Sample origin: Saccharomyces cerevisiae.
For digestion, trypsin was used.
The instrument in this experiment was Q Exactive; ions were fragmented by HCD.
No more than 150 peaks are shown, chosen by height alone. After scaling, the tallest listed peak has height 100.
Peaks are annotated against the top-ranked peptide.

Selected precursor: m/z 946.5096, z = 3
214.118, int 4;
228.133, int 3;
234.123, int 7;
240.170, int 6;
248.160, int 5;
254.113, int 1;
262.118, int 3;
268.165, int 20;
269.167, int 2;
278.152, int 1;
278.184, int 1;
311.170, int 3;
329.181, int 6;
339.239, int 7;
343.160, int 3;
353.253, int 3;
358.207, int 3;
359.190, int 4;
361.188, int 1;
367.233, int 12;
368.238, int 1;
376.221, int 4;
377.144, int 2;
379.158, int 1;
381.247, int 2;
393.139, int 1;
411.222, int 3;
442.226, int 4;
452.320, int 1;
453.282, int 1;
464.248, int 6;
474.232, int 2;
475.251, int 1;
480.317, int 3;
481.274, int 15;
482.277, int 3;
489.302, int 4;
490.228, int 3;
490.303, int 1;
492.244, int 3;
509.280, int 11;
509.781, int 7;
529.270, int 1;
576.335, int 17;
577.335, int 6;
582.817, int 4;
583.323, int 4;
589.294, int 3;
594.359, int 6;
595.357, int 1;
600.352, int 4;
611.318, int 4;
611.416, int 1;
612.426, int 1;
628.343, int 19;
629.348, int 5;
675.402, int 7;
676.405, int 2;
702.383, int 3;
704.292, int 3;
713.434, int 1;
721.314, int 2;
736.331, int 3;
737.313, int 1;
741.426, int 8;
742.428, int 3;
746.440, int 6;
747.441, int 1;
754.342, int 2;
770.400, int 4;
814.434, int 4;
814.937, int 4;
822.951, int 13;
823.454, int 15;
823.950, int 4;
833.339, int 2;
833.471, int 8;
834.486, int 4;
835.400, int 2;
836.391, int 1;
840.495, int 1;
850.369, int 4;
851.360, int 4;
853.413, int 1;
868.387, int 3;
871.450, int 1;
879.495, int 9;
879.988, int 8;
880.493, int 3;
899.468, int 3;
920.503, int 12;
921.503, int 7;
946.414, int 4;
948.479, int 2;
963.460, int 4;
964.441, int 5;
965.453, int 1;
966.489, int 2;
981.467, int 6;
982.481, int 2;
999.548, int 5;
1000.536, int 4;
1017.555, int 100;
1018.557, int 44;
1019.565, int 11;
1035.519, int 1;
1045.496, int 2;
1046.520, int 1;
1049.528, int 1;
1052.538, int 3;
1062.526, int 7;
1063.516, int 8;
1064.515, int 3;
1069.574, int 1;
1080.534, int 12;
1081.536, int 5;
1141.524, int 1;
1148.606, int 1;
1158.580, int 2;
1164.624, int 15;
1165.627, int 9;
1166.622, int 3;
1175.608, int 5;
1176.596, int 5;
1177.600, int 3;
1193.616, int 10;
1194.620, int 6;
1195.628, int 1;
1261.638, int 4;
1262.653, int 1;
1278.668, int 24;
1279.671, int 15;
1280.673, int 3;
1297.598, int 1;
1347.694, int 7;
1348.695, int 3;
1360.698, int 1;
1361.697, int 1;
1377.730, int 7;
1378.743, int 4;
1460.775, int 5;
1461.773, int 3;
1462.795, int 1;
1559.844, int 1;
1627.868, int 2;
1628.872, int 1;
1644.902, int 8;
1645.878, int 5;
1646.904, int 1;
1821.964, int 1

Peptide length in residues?
27 residues in total.

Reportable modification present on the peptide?
None to report.

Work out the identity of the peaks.
214.118 (internal VN), 228.133 (b3), 234.123 (internal NF-CO), 248.160 (y2), 262.118 (internal NF), 268.165 (internal LPG), 269.167 (internal LPG isotope), 311.170 (b4-H2O), 329.181 (b4), 343.160 (internal PSSA), 358.207 (y3-H2O), 359.190 (y3-NH3), 361.188 (internal VNF), 367.233 (internal VLPG), 368.238 (internal VLPG isotope), 376.221 (y3), 377.144 (internal NDF), 379.158 (internal TYN), 381.247 (internal LPGL), 393.139 (internal YND), 442.226 (internal PSSAV), 464.248 (a5), 474.232 (b5-H2O), 475.251 (internal DFLV), 481.274 (internal PGLVN), 482.277 (internal PGLVN isotope), 489.302 (y4), 490.228 (internal NDFL), 490.303 (y4 isotope), 492.244 (b5), 509.280 (y10^2+), 509.781 (y10^2+ isotope), 576.335 (y5), 577.335 (y5 isotope), 582.817 (y11^2+), 583.323 (y11^2+ isotope), 628.343 (internal PGLVNF), 629.348 (internal PGLVNF isotope), 675.402 (y6), 676.405 (y6 isotope), 704.292 (b7-NH3), 721.314 (b7), 746.440 (y7), 747.441 (y7 isotope), 814.434 (y16-NH3^2+), 814.937 (y16-NH3^2+ isotope), 822.951 (y16^2+), 823.454 (y16^2+ isotope), 823.950 (y16^2+ 2nd isotope), 833.471 (y8), 850.369 (b8-H2O), 851.360 (b8-NH3), 868.387 (b8), 879.495 (y17^2+), 879.988 (y17^2+ isotope), 880.493 (y17^2+ 2nd isotope), 920.503 (y9), 921.503 (y9 isotope), 963.460 (b9-H2O), 964.441 (b9-NH3), 981.467 (b9), 999.548 (y10-H2O), 1000.536 (y10-NH3), 1017.555 (y10), 1018.557 (y10 isotope), 1019.565 (y10 2nd isotope), 1052.538 (a10), 1062.526 (b10-H2O), 1063.516 (b10-NH3), 1064.515 (b10-NH3 isotope), 1080.534 (b10), 1081.536 (b10 isotope), 1164.624 (y11), 1165.627 (a11), 1166.622 (a11 isotope), 1175.608 (b11-H2O), 1176.596 (b11-NH3), 1177.600 (b11-NH3 isotope), 1193.616 (b11), 1194.620 (b11 isotope), 1195.628 (b11 2nd isotope), 1261.638 (y12-NH3), 1278.668 (y12), 1279.671 (y12 isotope), 1280.673 (y12 2nd isotope), 1347.694 (b13), 1348.695 (b13 isotope), 1360.698 (y13-NH3), 1361.697 (y13-NH3 isotope), 1377.730 (y13), 1378.743 (y13 isotope), 1460.775 (b14), 1461.773 (b14 isotope), 1559.844 (b15), 1627.868 (y16-NH3), 1628.872 (y16-NH3 isotope), 1644.902 (y16)

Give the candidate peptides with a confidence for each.
* GGLTYNDFLVLPGLVNFPSSAVSLQTK	high, 99%

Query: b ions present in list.
b3, b4, b5, b7, b8, b9, b10, b11, b13, b14 and b15.

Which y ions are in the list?
y2, y3, y4, y5, y6, y7, y8, y9, y10, y11, y12, y13, y16 and y17.